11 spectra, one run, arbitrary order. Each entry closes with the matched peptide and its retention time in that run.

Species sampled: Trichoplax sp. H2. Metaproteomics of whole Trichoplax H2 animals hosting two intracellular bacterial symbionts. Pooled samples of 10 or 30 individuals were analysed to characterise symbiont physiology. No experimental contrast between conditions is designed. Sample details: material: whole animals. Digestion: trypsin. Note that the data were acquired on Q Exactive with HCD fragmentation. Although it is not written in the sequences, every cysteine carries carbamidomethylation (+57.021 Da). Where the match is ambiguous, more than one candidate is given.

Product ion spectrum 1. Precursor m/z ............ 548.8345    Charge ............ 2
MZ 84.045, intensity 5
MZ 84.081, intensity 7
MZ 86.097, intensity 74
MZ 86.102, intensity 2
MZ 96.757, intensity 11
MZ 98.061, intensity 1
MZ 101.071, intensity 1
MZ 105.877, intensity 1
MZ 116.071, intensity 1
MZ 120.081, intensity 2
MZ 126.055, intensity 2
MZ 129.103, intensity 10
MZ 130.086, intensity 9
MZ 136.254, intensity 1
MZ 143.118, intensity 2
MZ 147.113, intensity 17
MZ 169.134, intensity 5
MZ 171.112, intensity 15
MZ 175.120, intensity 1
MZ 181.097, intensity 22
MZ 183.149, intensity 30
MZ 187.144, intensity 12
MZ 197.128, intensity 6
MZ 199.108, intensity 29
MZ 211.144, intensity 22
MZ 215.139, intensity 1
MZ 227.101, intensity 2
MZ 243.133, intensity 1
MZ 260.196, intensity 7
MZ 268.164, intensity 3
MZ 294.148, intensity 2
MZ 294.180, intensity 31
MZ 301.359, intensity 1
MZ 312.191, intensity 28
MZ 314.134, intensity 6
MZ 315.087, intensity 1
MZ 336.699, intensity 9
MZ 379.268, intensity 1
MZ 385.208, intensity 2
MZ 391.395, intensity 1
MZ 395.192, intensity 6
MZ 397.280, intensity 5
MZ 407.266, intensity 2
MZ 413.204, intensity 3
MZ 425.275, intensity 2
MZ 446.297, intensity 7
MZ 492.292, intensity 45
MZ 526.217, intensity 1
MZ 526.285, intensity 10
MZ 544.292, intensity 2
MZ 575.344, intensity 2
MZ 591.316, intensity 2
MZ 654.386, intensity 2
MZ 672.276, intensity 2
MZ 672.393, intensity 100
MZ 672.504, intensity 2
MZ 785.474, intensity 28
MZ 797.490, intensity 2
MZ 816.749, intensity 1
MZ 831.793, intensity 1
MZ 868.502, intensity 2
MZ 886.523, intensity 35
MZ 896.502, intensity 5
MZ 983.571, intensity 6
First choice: LPTLPESVLK (firm)
Identified fragments: {"y(1) +K": 147.113, "y(2) +L": 260.196, "y(4) +SV": 446.297, "y(5) +E": 575.344, "y(6) +P": 672.393, "y(6)²⁺": 336.699, "y(7) +L": 785.474, "y(8) +T": 886.523, "y(9) +P": 983.571, "y(9)²⁺": 492.292, "b(2) +LP": 211.144, "b(3) +T": 312.191, "b(4) +L": 425.275, "y(1)-H2O": 129.103, "y(1)-NH3": 130.086, "y(6)-H2O": 654.386, "b(3)-H2O": 294.180, "b(4)-H2O": 407.266, "a(2)": 183.149, "a(4)": 397.280, "internal-PT-CO": 171.112, "internal-PT-H2O": 181.097, "internal-TL-CO": 187.144, "internal-TL-H2O": 197.128, "internal-PT": 199.108, "internal-TL": 215.139, "internal-PE": 227.101, "internal-PES": 314.134, "internal-PESV": 413.204, "internal-PESVL": 526.285, "immonium E-H2O": 84.045, "immonium K-NH3": 84.081, "immonium L/I": 86.097}
Retention time: 217.0 min

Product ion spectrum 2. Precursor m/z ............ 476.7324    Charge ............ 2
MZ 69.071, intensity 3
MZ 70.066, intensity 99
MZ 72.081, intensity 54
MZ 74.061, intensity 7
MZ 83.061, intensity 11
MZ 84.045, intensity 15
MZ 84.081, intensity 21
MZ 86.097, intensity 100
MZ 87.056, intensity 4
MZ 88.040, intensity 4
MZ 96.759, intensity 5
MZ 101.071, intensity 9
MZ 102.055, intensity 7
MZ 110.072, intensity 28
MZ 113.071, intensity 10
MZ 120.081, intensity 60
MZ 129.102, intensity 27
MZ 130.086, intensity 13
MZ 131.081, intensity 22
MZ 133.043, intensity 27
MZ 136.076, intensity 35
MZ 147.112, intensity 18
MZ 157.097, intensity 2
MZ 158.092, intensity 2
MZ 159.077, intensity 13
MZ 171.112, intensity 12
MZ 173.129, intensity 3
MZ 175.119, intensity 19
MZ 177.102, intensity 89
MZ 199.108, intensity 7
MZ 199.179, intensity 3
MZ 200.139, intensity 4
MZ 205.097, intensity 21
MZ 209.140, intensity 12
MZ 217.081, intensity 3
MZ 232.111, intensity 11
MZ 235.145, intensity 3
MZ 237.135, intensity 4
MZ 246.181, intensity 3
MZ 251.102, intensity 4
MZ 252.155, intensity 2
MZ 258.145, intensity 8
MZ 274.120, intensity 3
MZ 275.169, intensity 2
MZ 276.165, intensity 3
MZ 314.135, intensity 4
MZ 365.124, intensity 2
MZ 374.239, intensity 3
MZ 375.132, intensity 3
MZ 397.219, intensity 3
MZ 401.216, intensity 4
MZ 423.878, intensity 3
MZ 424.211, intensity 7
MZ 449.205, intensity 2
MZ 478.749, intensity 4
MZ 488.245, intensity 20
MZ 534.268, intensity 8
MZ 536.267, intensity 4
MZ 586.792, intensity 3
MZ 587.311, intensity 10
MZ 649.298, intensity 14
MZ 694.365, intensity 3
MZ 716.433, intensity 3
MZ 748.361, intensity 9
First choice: GFVDCVQK (firm)
Identified fragments: {"y(1) +K": 147.112, "y(2) +Q": 275.169, "y(3) +V": 374.239, "y(4) +C": 534.268, "y(5) +D": 649.298, "y(6) +V": 748.361, "b(2) +GF": 205.097, "y(1)-H2O": 129.102, "y(1)-NH3": 130.086, "y(2)-NH3": 258.145, "a(2)": 177.102, "internal-VDC": 375.132, "immonium V": 72.081, "immonium Q-NH3": 84.045, "immonium K-NH3": 84.081, "immonium D": 88.040, "immonium Q": 101.071, "immonium F": 120.081, "immonium C(cam)": 133.043}
Probably co-isolated: GFCVSPER [z=2] - y(1) 175.119, b(3) 365.124, y(3) 401.216, y(4) 488.245, y(5) 587.311
Retention time: 87.9 min

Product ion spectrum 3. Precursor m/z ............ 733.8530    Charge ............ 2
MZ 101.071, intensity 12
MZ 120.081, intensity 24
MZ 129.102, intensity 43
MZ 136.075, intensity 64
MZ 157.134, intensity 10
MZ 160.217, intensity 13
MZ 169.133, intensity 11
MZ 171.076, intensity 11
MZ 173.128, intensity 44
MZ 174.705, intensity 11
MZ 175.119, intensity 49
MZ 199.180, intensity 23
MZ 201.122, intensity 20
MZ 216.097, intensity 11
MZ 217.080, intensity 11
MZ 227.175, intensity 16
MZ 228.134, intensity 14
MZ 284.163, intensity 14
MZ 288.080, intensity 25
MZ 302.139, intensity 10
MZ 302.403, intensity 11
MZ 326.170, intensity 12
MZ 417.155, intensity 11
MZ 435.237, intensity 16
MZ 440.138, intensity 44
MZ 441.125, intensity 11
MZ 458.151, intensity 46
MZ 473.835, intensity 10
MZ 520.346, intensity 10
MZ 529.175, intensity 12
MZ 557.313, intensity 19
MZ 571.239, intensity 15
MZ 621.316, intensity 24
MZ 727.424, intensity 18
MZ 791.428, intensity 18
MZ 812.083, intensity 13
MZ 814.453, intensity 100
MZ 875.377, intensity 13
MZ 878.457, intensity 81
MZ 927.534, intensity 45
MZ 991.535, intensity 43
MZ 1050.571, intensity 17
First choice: DGDSTISGIWIM(ox)R (firm)
Identified fragments: {"y(1) +R": 175.119, "y(3) +IM(ox)": 435.237, "y(4) +W": 621.316, "y(6) +GI": 791.428, "y(7) +S": 878.457, "y(8) +I": 991.535, "b(3) +DGD": 288.080, "y(6)-CH4SO": 727.424, "y(7)-CH4SO": 814.453, "y(8)-CH4SO": 927.534, "b(5)-H2O": 458.151, "b(6)-H2O": 571.239}
Retention time: 253.2 min

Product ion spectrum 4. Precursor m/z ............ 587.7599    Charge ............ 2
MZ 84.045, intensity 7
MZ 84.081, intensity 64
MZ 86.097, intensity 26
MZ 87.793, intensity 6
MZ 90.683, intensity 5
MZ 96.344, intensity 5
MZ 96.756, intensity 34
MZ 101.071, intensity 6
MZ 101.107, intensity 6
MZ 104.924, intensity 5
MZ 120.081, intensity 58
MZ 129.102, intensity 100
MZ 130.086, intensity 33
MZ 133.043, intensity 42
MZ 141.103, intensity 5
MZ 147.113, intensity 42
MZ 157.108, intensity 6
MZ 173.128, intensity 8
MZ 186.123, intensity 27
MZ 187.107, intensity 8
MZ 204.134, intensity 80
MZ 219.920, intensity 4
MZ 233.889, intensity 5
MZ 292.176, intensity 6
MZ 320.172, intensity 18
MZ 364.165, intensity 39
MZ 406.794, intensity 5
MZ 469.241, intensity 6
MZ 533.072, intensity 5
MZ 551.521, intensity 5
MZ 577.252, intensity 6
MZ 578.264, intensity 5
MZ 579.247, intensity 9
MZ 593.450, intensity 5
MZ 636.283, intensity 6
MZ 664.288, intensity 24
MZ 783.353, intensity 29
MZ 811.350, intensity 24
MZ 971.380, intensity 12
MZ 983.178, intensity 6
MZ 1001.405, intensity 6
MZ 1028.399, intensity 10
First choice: RYPCSFCGK (firm)
Identified fragments: {"y(1) +K": 147.113, "y(2) +G": 204.134, "y(3) +C": 364.165, "b(2) +RY": 320.172, "b(4) +PC": 577.252, "b(5) +S": 664.288, "b(6) +F": 811.350, "b(7) +C": 971.380, "b(8) +G": 1028.399, "y(1)-H2O": 129.102, "y(1)-NH3": 130.086, "y(2)-H2O": 186.123, "y(2)-NH3": 187.107, "a(2)": 292.176, "p-NH3²⁺": 579.247, "immonium K-NH3": 84.081, "immonium K": 101.107, "immonium F": 120.081, "immonium C(cam)": 133.043}
Retention time: 52.7 min

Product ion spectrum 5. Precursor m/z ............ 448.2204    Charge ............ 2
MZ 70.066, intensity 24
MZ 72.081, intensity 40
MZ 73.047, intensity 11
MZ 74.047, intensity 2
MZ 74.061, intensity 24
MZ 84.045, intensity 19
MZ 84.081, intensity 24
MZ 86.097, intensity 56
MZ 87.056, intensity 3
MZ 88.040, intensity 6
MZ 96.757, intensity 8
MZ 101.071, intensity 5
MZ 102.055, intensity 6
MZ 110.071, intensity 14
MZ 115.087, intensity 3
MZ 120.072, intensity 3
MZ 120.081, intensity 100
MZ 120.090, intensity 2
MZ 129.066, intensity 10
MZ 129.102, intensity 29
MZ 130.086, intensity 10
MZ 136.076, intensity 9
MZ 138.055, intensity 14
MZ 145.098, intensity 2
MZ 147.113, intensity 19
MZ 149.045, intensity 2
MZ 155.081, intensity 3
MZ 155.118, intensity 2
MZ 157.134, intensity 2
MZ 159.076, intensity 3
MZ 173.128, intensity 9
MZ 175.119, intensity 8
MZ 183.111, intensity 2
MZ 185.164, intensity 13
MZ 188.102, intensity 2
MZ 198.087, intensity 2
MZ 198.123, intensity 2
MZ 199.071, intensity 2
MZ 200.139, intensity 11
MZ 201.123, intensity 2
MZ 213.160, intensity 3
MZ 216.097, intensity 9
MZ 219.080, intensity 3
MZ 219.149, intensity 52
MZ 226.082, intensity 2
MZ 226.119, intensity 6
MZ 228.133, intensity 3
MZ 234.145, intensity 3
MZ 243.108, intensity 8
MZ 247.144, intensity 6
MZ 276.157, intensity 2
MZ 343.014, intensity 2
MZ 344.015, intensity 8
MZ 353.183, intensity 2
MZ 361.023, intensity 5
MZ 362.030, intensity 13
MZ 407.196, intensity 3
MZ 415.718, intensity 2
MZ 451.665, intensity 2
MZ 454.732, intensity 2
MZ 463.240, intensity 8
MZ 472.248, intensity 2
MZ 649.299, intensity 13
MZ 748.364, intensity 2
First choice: FVNQMEK (good)
Identified fragments: {"y(1) +K": 147.113, "y(2) +E": 276.157, "y(3) +M": 407.196, "y(5) +NQ": 649.299, "y(6) +V": 748.364, "b(2) +FV": 247.144, "y(1)-H2O": 129.102, "y(1)-NH3": 130.086, "a(2)": 219.149, "immonium V": 72.081, "immonium E-H2O": 84.045, "immonium K-NH3": 84.081, "immonium N": 87.056, "immonium Q": 101.071, "immonium E": 102.055, "immonium F": 120.081}
Retention time: 54.1 min

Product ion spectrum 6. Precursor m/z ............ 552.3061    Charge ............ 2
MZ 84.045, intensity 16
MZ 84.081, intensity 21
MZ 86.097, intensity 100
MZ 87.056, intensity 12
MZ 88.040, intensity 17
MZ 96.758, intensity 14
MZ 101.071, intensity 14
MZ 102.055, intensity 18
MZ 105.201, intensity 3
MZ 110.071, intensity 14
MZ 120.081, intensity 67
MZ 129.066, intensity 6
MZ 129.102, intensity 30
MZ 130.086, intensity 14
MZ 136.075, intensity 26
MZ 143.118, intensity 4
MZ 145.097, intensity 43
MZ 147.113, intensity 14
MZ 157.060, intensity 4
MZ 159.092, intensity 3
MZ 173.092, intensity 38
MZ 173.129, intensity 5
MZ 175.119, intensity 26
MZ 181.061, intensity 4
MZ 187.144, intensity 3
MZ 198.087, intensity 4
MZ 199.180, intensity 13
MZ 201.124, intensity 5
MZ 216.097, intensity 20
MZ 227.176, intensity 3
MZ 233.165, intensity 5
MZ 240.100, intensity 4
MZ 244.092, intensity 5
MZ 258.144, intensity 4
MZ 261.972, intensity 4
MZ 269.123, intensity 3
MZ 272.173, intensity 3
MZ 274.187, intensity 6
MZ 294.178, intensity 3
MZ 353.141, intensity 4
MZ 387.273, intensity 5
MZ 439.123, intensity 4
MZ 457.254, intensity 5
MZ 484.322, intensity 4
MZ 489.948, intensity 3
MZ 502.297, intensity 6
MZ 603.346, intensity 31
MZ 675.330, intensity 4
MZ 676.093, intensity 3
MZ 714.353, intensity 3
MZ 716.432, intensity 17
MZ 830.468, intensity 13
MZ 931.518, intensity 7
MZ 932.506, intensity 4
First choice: TATNLTDIVR (firm)
Identified fragments: {"y(1) +R": 175.119, "y(2) +V": 274.187, "y(3) +I": 387.273, "y(4) +D": 502.297, "y(5) +T": 603.346, "y(6) +L": 716.432, "y(7) +N": 830.468, "y(8) +T": 931.518, "b(2) +TA": 173.092, "y(8)-H2O²⁺": 457.254, "a(2)": 145.097, "internal-TN-H2O": 198.087, "internal-TN": 216.097, "immonium L/I": 86.097, "immonium N": 87.056, "immonium D": 88.040}
Retention time: 147.4 min

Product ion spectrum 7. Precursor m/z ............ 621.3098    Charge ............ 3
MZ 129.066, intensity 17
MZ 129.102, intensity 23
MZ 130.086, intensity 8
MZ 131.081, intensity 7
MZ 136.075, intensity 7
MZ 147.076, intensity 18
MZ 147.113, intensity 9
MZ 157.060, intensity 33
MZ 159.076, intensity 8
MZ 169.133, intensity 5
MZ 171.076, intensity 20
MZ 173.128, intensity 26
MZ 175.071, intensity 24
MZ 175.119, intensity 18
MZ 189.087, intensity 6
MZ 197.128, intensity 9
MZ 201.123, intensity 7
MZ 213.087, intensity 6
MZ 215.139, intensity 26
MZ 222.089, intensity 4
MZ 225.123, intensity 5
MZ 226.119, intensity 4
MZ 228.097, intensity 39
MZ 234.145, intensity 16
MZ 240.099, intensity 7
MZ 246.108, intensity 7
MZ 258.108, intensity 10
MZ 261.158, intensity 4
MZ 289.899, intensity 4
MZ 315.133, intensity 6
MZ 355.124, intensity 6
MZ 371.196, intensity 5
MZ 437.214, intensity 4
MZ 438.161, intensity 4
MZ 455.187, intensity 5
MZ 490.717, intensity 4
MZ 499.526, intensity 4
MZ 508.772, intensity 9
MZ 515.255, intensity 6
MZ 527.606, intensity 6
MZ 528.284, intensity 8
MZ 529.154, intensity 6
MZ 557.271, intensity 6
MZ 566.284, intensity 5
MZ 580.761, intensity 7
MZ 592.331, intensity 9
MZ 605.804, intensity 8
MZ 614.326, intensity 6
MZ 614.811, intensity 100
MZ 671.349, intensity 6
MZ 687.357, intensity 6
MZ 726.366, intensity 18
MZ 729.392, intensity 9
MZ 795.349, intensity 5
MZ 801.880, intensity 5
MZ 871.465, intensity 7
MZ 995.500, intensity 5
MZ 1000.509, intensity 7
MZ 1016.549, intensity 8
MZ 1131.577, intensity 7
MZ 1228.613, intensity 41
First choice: SSASTSIPDSSLHSASLSK (firm)
Identified fragments: {"y(1) +K": 147.113, "y(2) +S": 234.145, "y(6)": 592.331, "y(7) +H": 729.392, "y(10) +SSL": 1016.549, "y(10)²⁺": 508.772, "y(11) +D": 1131.577, "y(11)²⁺": 566.284, "y(12) +P": 1228.613, "y(12)²⁺": 614.811, "y(13)²⁺ +I": 671.349, "b(2) +SS": 175.071, "b(3) +A": 246.108, "y(1)-H2O": 129.102, "y(1)-NH3": 130.086, "y(12)-H2O²⁺": 605.804, "b(2)-H2O": 157.060, "b(3)-H2O": 228.097, "b(4)-H2O": 315.133, "a(2)": 147.076, "internal-SA-CO": 131.081, "internal-SA": 159.076, "internal-ST-H2O": 171.076, "internal-SI-CO": 173.128, "internal-ST": 189.087, "internal-SI": 201.123, "internal-PD": 213.087}
Retention time: 111.9 min

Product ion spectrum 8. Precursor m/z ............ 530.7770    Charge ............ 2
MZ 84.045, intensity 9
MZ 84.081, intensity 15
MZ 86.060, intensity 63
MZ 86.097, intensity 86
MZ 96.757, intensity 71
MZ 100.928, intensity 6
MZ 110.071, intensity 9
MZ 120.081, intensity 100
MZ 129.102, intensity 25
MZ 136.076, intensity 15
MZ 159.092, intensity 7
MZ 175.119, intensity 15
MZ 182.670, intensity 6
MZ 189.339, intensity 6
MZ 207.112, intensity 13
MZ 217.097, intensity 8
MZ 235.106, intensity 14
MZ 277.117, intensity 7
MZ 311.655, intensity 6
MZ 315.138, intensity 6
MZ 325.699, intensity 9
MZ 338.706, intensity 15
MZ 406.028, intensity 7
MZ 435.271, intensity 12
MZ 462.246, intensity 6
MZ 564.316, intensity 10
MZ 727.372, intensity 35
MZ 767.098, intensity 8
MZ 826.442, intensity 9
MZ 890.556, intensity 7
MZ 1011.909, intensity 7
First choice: FSVYEFLR (firm)
Identified fragments: {"y(1) +R": 175.119, "y(3) +FL": 435.271, "y(4) +E": 564.316, "y(5) +Y": 727.372, "y(6) +V": 826.442, "b(2) +FS": 235.106, "b(2)-H2O": 217.097, "a(2)": 207.112, "internal-EF": 277.117, "immonium E-H2O": 84.045, "immonium L/I": 86.097, "immonium F": 120.081, "immonium Y": 136.076}
Retention time: 274.1 min

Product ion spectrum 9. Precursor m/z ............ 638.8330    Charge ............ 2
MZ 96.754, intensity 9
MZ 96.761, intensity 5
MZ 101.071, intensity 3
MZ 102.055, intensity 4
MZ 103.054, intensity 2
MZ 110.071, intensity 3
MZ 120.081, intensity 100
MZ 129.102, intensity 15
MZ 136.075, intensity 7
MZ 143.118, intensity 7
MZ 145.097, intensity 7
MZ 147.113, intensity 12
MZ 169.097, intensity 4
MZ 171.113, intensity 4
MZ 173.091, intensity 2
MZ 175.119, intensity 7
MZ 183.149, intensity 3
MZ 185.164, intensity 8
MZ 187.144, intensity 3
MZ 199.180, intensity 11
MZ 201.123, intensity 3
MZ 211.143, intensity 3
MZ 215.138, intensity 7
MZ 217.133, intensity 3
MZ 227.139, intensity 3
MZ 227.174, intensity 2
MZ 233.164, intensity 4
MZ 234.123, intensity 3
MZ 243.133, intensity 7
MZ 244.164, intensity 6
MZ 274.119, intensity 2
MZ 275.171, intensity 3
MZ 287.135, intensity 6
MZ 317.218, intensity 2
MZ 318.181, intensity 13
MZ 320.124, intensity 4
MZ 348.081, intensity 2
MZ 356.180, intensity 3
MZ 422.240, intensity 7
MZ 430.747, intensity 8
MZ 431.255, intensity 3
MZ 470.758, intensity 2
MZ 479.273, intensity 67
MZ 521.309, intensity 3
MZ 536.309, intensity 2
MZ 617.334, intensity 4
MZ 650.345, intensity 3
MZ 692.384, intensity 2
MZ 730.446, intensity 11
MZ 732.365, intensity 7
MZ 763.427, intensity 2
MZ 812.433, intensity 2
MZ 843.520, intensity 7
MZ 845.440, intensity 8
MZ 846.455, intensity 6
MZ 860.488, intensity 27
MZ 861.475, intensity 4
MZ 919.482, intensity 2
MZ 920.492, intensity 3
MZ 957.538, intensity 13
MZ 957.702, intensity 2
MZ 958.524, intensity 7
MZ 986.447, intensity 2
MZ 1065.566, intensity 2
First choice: GDFPPIEVFQK (firm)
Identified fragments: {"y(1) +K": 147.113, "y(2) +Q": 275.171, "y(3) +F": 422.240, "y(4) +V": 521.309, "y(5) +E": 650.345, "y(6) +I": 763.427, "y(7) +P": 860.488, "y(7)²⁺": 430.747, "y(8) +P": 957.538, "y(8)²⁺": 479.273, "b(3) +GDF": 320.124, "y(1)-H2O": 129.102, "y(8)-NH3²⁺": 470.758, "internal-PI-CO": 183.149, "internal-PI": 211.143, "internal-IE-CO": 215.138, "internal-IE": 243.133, "internal-PPIEV": 536.309, "immonium Q": 101.071, "immonium E": 102.055, "immonium F": 120.081}
Retention time: 255.3 min

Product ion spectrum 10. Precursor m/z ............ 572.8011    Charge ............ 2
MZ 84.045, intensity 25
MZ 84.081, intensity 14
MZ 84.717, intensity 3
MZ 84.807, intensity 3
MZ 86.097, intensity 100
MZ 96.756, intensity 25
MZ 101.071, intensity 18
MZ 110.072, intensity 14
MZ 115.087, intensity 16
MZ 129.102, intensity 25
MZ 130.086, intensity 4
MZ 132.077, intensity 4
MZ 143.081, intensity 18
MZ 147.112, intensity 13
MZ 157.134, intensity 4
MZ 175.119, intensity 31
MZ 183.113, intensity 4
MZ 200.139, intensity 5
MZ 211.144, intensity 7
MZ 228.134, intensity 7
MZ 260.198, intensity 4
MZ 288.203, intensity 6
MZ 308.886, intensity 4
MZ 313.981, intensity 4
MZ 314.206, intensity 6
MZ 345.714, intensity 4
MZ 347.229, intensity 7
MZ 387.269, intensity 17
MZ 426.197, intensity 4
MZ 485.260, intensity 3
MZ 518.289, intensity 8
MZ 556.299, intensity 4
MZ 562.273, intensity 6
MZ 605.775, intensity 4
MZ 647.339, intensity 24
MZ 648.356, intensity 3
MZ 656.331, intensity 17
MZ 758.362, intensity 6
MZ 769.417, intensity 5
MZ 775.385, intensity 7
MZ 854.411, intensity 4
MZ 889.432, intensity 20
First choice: AALNQETELR (firm)
Identified fragments: {"y(1) +R": 175.119, "y(2) +L": 288.203, "y(4) +TE": 518.289, "y(5) +E": 647.339, "y(6) +Q": 775.385, "y(7) +N": 889.432, "b(2) +AA": 143.081, "y(6)-NH3": 758.362, "a(2)": 115.087, "internal-LN-CO": 200.139, "internal-LN": 228.134, "immonium E-H2O": 84.045, "immonium L/I": 86.097, "immonium Q": 101.071}
Retention time: 81.1 min

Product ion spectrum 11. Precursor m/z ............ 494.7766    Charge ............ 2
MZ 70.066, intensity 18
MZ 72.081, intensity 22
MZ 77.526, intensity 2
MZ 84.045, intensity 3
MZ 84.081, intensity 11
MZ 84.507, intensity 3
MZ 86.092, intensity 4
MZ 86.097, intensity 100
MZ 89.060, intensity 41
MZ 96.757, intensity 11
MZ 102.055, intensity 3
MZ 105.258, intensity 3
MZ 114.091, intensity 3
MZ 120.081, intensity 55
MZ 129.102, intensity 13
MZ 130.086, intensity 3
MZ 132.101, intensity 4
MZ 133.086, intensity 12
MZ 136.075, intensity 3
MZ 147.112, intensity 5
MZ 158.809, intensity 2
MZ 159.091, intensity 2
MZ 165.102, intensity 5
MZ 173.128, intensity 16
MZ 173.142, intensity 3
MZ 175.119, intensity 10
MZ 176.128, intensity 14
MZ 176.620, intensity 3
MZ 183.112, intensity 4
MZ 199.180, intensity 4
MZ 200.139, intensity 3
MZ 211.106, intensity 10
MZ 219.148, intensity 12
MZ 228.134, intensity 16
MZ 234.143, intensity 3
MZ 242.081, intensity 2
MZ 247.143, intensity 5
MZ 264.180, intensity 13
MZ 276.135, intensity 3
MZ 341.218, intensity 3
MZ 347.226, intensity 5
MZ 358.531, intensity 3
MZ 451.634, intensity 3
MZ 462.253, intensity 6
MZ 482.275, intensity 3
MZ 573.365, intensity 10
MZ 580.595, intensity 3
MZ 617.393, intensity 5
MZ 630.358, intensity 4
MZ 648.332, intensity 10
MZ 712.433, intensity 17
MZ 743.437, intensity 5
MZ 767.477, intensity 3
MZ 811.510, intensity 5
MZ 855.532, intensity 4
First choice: LNIWDLSK (firm)
Identified fragments: {"y(1) +K": 147.112, "y(2) +S": 234.143, "y(3) +L": 347.226, "y(4) +D": 462.253, "y(5) +W": 648.332, "b(2) +LN": 228.134, "b(3) +I": 341.218, "y(1)-H2O": 129.102, "y(1)-NH3": 130.086, "b(2)-NH3": 211.106, "a(2)": 200.139, "immonium K-NH3": 84.081, "immonium L/I": 86.097, "immonium W": 159.091}
Retention time: 230.1 min